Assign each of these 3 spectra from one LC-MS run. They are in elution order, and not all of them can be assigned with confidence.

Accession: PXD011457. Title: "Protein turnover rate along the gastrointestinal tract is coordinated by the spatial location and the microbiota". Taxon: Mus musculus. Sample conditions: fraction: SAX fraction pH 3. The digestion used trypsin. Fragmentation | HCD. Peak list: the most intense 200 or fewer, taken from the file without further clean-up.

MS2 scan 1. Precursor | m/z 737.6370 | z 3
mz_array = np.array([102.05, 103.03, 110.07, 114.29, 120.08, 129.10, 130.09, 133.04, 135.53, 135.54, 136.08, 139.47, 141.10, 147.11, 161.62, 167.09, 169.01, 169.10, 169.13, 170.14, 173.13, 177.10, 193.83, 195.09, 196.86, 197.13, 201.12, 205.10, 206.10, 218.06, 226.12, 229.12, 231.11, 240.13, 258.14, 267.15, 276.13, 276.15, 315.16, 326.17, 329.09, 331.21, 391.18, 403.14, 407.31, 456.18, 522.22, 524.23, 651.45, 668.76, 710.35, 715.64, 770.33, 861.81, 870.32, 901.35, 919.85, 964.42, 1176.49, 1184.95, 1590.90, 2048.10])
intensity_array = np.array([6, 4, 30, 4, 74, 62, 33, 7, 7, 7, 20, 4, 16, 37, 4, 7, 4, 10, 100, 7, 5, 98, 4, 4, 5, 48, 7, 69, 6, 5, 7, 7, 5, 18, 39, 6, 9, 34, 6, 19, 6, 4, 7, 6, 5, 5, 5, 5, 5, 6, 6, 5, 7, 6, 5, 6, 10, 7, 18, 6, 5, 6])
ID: GFAPVEGC[Carbamidomethyl]GC[Carbamidomethyl]PDH[Carbamidomethyl]TFMDEK, probability 0.70
Fragment annotation:
imm(E) 102.05
imm(H) 110.07
imm(F) 120.08
y1-18 129.10
y1-17 130.09
imm(C(cam)) 133.04
int. AP-28 141.10
y1 147.11
int. AP 169.10
int. PV-28 169.13
int. PV-28 isotope 170.14
a2 177.10
int. PV 197.13
int. VE-28 201.12
b2 205.10
b2 isotope 206.10
int. GC[Carbamidomethyl] 218.06
int. VE 229.12
y2-18 258.14
b3 276.13
y2 276.15
int. PVE 326.17
y3 391.18
y4 522.22
y10^2 668.76
y6 770.33
y14-17^2 861.81
y14^2 870.32
y15^2 919.85
y7 964.42
y9 1176.49

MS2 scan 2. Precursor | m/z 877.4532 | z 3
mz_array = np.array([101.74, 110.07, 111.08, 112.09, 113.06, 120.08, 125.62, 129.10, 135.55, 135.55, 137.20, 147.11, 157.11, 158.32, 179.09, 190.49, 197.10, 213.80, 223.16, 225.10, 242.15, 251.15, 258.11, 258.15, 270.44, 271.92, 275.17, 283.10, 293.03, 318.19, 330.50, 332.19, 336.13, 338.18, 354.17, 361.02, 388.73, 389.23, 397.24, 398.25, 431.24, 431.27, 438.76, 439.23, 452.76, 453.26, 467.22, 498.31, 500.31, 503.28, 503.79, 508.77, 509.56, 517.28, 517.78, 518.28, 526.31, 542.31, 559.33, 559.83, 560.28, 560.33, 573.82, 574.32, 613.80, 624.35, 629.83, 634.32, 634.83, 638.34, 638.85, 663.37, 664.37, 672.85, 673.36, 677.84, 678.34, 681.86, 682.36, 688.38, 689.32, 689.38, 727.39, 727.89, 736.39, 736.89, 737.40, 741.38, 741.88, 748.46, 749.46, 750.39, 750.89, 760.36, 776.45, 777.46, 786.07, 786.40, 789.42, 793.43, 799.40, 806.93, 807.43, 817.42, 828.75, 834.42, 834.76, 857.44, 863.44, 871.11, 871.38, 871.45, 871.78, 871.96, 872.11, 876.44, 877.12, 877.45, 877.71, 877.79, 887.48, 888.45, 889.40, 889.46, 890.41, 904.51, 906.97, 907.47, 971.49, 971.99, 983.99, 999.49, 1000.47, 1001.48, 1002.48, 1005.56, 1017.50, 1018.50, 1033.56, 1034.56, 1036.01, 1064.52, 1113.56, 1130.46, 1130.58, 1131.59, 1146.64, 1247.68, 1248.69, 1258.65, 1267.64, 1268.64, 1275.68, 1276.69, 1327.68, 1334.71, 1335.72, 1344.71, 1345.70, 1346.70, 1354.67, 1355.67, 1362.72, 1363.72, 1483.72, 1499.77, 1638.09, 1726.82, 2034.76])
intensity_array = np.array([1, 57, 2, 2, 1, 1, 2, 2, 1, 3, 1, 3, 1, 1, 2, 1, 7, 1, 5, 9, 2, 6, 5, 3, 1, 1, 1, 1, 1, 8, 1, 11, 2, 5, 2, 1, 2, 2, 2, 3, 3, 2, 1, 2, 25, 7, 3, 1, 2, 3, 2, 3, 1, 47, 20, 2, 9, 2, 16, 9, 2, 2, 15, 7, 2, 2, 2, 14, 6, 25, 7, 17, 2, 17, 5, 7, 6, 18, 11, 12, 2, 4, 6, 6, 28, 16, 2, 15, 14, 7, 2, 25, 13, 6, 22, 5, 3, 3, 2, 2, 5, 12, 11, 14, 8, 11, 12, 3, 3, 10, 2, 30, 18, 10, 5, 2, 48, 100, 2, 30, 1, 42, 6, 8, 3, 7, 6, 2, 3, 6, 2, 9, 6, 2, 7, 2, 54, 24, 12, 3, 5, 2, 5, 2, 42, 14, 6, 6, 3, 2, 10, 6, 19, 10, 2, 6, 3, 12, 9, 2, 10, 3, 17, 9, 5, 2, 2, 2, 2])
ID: RLQQHIQELESHLEAEEGARQK as its M+1 isotope, probability 0.99
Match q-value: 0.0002
Taxon: Mus musculus
Residues whose order the peaks leave open: R1-Q3
Fragment annotation:
imm(H) 110.07
imm(H) isotope 111.08
imm(R-17) 112.09
y1-18 129.10
y1 147.11
int. SH-28 197.10
int. HI-28 223.16
int. SH 225.10
int. LQ 242.15
int. HI 251.15
int. QE 258.11
y2-17 258.15
y2 275.17
b5^2 332.19
int. SHL 338.18
b6^2 388.73
b6^2 isotope 389.23
b3 398.25
y3 431.27
b7^2 452.76
b7^2 isotope 453.26
int. LESH 467.22
a4 498.31
b8-17^2 508.77
b8^2 517.28
b8^2 isotope 517.78
b8^2 2nd isotope 518.28
b4 526.31
y5-17 542.31
y5 559.33
y5 isotope 560.33
b9^2 573.82
b9^2 isotope 574.32
b10-17^2 629.83
y11^2 634.32
y11^2 isotope 634.83
b10^2 638.34
b10^2 isotope 638.85
b5 663.37
b5 isotope 664.37
b11-18^2 672.85
b11-18^2 isotope 673.36
y12^2 677.84
y12^2 isotope 678.34
b11^2 681.86
b11^2 isotope 682.36
y6 688.38
y6 isotope 689.38
b12-18^2 741.38
b12-18^2 isotope 741.88
a6 748.46
a6 isotope 749.46
b12^2 750.39
b12^2 isotope 750.89
b6 776.45
b6 isotope 777.46
y7-18 799.40
b13^2 806.93
b13^2 isotope 807.43
y7 817.42
precursor-18^3 871.11
b14^2 871.45
b14^2 isotope 871.96
precursor^3 877.12
precursor^3 isotope 877.45
precursor^3 2nd isotope 877.79
b7-17 887.48
y8 888.45
y8 isotope 889.46
b7 904.51
b15^2 906.97
b15^2 isotope 907.47
b16^2 971.49
b16^2 isotope 971.99
y17^2 983.99
y9-18 999.49
y9-17 1000.47
y9-17 isotope 1001.48
a8 1005.56
y9 1017.50
y9 isotope 1018.50
b8 1033.56
b8 isotope 1034.56
b17^2 1036.01
b18^2 1064.52
y10-17 1113.56
y10 1130.58
y10 isotope 1131.59
b9 1146.64
a10 1247.68
a10 isotope 1248.69
b10-17 1258.65
y11 1267.64
y11 isotope 1268.64
b10 1275.68
b10 isotope 1276.69
a11 1334.71
a11 isotope 1335.72
b11-18 1344.71
y12 1354.67
y12 isotope 1355.67
b11 1362.72
b11 isotope 1363.72
y13 1483.72
b12 1499.77

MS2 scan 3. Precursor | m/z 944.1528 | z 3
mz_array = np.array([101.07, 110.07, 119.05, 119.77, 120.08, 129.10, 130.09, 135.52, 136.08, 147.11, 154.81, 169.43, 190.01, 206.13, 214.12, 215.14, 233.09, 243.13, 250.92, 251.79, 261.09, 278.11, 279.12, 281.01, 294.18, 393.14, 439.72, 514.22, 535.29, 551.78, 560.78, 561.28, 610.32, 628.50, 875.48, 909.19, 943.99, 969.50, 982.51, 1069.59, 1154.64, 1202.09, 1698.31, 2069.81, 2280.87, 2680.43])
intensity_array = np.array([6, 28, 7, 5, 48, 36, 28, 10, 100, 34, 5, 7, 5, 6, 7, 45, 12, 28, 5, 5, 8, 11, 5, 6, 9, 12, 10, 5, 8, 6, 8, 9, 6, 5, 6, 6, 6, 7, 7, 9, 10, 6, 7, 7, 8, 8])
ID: YNDEPVQIRVTMGKEPPHLMSIFK as its M+1 isotope, probability 0.90
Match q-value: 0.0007
Taxon: Mus musculus
Residues whose order the peaks leave open: Y1-N2, P5-E15, H18-I22
Fragment annotation:
imm(Q) 101.07
imm(H) 110.07
imm(F) 120.08
y1-18 129.10
y1-17 130.09
imm(Y) 136.08
y1 147.11
b2-17 261.09
b2 278.11
b2 isotope 279.12
y2 294.18
b3 393.14
y9^2 535.29
y7 875.48
y9 1069.59
y20^2 1154.64